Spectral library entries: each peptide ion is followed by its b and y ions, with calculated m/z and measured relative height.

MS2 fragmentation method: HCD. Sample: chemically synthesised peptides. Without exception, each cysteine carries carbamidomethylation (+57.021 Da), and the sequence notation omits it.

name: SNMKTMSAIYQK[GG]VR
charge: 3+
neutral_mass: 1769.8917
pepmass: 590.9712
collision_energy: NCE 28
masses: [175.1190, 202.0822, 274.1874, 322.6956, 333.1227, 390.6726, 404.2272, 426.1911, 460.7693, 482.7332, 516.3253, 562.2654, 644.3839, 693.3058, 719.8954, 749.3630, 780.3379, 785.4156, 807.4471, 851.3750, 920.5312, 964.4590, 991.5684, 1078.6003, 1127.5223, 1255.5809]
heights: [12, 8, 15, 4, 2, 2, 25, 4, 4, 2, 41, 4, 68, 3, 5, 2, 9, 5, 100, 54, 11, 28, 2, 2, 4, 2]
annotation: ["y1+", "b2+", "y2+", "y4++", "b3+", "b7++", "y5++", "b8++", "y6++", "b9++", "y3+", "b5+", "y4+", "b6+", "y11++", "b12++", "b7+", "y12++", "y5+", "b8+", "y6+", "b9+", "y7+", "y8+", "b10+", "b11+"]

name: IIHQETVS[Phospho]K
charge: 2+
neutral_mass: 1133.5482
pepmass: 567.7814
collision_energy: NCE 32
masses: [147.1128, 227.1754, 364.2343, 492.2929, 621.3355, 722.3832, 908.3873]
heights: [21, 54, 100, 19, 25, 20, 12]
annotation: ["y1+", "b2+", "b3+", "b4+", "b5+", "b6+", "y7+"]

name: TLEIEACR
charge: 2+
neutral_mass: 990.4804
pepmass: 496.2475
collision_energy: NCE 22
masses: [175.1190, 215.1390, 335.1496, 344.1816, 389.1816, 406.1867, 445.7237, 457.2657, 535.2293, 586.3083, 648.3134, 777.3560, 890.4400]
heights: [2, 59, 4, 27, 5, 13, 5, 5, 30, 2, 38, 100, 2]
annotation: ["y1+", "b2+", "y2+", "b3+", "y6++", "y3+", "y7++", "b4+", "y4+", "b5+", "y5+", "y6+", "y7+"]